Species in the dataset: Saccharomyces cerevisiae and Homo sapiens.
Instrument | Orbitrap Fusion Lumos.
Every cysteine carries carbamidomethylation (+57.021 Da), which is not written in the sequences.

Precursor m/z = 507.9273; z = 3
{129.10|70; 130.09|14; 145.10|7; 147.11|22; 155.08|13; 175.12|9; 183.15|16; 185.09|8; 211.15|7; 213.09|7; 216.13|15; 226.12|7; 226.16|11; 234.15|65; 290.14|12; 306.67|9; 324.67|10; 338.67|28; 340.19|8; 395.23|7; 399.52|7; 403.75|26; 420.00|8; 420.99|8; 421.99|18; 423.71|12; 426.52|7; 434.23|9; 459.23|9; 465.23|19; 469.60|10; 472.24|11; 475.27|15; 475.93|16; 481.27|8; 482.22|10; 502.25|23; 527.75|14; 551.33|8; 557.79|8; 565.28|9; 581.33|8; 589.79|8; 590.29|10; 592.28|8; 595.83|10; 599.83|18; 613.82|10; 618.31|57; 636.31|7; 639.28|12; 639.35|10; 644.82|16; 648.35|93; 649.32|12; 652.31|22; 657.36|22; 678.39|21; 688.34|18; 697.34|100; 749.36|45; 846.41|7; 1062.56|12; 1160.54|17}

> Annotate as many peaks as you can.
ion	m/z
y1	147.11
y2	234.15
y4	434.23
y6	618.31
y9²⁺	527.75
y10²⁺	592.28
y12²⁺	697.34
y12³⁺	465.23
b2	226.16
b11²⁺	644.82
b12²⁺	688.34
y1-H2O	129.10
y1-NH3	130.09
y2-H2O	216.13
y11-H3PO4²⁺	599.83
y12-H3PO4²⁺	648.35
b7-H3PO4²⁺	403.75
b11-H3PO4²⁺	595.83
b11-NH3²⁺	636.31
b12-H3PO4²⁺	639.35
precursor-H3PO4³⁺	475.27
precursor-NH3³⁺	502.25
internal-PL-CO	183.15
internal-PS	185.09
internal-PL	211.15
internal-PLE	340.19

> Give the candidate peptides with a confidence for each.
KPLEIRS[Phospho]PSAESK
Est. probability: 0.99